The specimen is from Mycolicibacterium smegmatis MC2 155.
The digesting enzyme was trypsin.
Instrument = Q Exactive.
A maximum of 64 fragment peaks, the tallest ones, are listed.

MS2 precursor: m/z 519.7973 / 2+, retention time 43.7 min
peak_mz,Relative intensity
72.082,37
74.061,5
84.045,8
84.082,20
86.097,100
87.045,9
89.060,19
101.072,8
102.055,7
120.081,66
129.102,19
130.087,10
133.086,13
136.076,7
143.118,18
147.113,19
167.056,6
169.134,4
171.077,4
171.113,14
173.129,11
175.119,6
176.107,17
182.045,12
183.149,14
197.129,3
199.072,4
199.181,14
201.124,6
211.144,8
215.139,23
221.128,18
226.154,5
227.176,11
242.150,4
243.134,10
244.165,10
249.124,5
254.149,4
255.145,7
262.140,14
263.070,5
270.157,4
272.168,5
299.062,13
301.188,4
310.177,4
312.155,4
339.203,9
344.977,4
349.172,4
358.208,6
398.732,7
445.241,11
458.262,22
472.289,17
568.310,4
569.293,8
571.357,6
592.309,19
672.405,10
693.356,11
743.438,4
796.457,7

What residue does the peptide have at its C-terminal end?
Lysine, i.e. K.

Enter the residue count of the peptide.
Its length is 9 residues.

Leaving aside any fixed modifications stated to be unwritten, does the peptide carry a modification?
Modifications to report: none.

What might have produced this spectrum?
IEPLQPVDK
Confidence: high, 98%

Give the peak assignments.
imm. V 72.082 | imm. E-H2O 84.045 | imm. K-NH3 84.082 | imm. L/I 86.097 | imm. Q 101.072 | imm. E 102.055 | y1-H2O 129.102 | y1-NH3 130.087 | y1 147.113 | a2 215.139 | b2 243.134 | y2 262.140 | int(PVD) 312.155 | int(PLQ) 339.203 | y7^2 398.732 | y4 458.262 | y5-H2O 568.310 | y5-NH3 569.293 | y7 796.457

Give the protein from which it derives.
Glutamine synthetase (glnA, A0R079), residues 395 to 403.

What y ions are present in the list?
y1, y2, y4 and y7.

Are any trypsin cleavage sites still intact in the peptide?
Missed sites: 0.